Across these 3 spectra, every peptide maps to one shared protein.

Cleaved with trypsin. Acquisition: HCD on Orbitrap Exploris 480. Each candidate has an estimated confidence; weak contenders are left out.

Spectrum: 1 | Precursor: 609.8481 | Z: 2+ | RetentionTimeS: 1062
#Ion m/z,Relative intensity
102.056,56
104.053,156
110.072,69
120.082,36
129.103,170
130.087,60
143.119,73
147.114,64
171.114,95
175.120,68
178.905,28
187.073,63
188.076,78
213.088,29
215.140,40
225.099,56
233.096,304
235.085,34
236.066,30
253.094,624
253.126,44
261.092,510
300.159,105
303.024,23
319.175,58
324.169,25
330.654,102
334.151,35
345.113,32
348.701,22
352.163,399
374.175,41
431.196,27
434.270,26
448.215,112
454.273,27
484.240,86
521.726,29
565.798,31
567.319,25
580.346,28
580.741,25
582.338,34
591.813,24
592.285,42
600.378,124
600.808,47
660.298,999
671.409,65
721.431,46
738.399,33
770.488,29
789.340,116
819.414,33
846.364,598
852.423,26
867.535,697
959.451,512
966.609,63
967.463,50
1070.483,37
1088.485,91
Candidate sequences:
  DHVPVAPSGVIK (prob. 0.99)
Assigned peaks:
immonium H	110.072
y1-H2O	129.103
y1-NH3	130.087
y1	147.114
a2	225.099
b2-H2O	235.085
b2	253.094
a3	324.169
b3-H2O	334.151
b3	352.163
y9(2+)	434.270
y6	600.378
y7	671.409
y8	770.488
y9	867.535
y10	966.609
Looks chimeric with: MELGEPDESGR/2 at m/z 610.27, with y1 175.120, b2 261.092, y3 319.175, b3 374.175, b4 431.196, y4 448.215, y6 660.298, y7 789.340, y8 846.364, y9 959.451, y10 1088.485

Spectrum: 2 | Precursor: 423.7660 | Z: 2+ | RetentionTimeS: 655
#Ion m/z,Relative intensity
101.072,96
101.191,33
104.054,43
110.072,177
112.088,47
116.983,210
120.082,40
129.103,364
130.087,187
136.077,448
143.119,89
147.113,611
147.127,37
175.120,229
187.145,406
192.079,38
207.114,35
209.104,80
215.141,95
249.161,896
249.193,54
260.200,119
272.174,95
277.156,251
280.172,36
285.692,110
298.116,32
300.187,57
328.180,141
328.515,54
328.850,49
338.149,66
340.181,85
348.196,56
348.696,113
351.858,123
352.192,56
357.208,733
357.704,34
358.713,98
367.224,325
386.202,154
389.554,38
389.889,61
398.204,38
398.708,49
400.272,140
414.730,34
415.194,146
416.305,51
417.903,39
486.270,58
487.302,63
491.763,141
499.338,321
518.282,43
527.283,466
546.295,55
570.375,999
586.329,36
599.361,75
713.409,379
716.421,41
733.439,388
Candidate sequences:
  IYAVKPR (prob. 0.99)
Assigned peaks:
immonium R-NH3	112.088
immonium Y	136.077
y1	175.120
a2	249.161
y2	272.174
b2	277.156
y5(2+)	285.692
b3	348.196
y6-NH3(2+)	358.713
y6(2+)	367.224
y3	400.272
y4	499.338
y5	570.375
y6-NH3	716.421
y6	733.439

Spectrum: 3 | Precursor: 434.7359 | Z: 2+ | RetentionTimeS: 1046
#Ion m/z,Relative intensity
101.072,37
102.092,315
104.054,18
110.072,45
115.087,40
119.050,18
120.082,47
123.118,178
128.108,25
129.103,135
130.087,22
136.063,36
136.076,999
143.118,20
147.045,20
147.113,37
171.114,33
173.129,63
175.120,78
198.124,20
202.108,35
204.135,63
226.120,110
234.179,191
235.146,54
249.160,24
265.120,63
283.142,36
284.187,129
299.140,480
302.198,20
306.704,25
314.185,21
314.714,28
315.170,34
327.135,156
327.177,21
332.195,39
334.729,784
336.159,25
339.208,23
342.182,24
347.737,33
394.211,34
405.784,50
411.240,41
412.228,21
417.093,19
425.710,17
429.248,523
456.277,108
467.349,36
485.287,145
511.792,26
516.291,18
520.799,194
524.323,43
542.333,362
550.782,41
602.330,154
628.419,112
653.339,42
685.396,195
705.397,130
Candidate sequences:
  YYLPQGK (prob. 0.99)
Assigned peaks:
immonium Q	101.072
y1-H2O	129.103
y1-NH3	130.087
immonium Y	136.076
y1	147.113
PQ-CO internal	198.124
y2	204.135
PQ internal	226.120
PQG internal	283.142
a2	299.140
y3-H2O	314.185
y3-NH3	315.170
b2	327.135
y3	332.195
y4-H2O	411.240
a3	412.228
y4	429.248
y5	542.333
y6	705.397

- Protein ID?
  Chitin deacetylase (C3Y92_16250, A0A4P6HTD0, Solidesulfovibrio carbinolicus).

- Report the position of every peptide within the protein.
  DHVPVAPSGVIK (108-119), IYAVKPR (288-294), YYLPQGK (375-381).

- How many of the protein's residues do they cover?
  Sequence coverage is 7% (26 of 381 residues).